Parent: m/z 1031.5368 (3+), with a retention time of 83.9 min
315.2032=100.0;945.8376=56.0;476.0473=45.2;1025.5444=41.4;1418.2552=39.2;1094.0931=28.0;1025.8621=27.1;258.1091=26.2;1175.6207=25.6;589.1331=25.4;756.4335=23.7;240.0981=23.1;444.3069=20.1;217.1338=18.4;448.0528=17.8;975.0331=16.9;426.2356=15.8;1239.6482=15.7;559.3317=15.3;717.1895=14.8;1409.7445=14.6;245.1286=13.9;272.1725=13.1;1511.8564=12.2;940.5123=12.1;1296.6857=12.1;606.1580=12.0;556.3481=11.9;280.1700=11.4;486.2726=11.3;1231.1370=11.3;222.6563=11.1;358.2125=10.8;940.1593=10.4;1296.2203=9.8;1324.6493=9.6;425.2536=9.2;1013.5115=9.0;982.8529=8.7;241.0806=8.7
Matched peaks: y_23(3+) = 945.8376 | y_23(2+) = 1418.2552 | y_18(2+) = 1094.0931 | prec-NH3(3+) = 1025.8621 | b_2 = 258.1091 | y_19(2+) = 1175.6207 | y_13(2+) = 756.4335 | b_2-H2O = 240.0981 | y_3 = 444.3069 | int PF-CO = 217.1338 | y_16(2+) = 975.0331 | y_20(2+) = 1239.6482 | y_4 = 559.3317 | y_23-NH3(2+) = 1409.7445 | int PF = 245.1286 | y_13 = 1511.8564 | y_4(2+) = 280.1700 | int QPFL = 486.2726 | y_20-NH3(2+) = 1231.1370 | y_3(2+) = 222.6563 | int PFL = 358.2125 | y_8-NH3 = 1013.5115 | b_2-NH3 = 241.0806
Putative peptide: EQPFLQYHTHK[Carbamidomethyl]DGVLVINIEDDRIR 0.20 or EQPFLQYHTH[Carbamidomethyl]KDGVLVINIEDDRIR 0.15
Precursor neutral mass: 3091.589 Da

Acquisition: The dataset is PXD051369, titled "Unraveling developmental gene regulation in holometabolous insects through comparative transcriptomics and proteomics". Species of origin: Bombyx mori. Sample conditions: material: whole animal; time: egg, freshly laid (white); stage: egg. Proteolytic enzyme: trypsin. Mass spectrometer: Orbitrap Exploris 480. Fragmentation method: HCD.